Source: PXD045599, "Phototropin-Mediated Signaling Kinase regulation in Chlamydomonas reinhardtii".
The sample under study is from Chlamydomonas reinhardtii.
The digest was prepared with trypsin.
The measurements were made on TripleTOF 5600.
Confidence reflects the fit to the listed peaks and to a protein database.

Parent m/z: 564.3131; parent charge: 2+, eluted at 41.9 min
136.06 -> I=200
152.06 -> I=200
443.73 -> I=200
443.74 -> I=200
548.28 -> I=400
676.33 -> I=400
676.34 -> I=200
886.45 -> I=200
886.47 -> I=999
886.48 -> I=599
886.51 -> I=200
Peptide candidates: {"IQPLQNGTTR": "90%"}
Formula: C47H82N16O16; Calculated mass: 1126.6095 Da; Order taken from the database: I1-Q2, P3-L4, N6-R10
Peaks accounted for:
ion	m/z
y8++	443.74
y5	548.28
y6	676.33
y8	886.47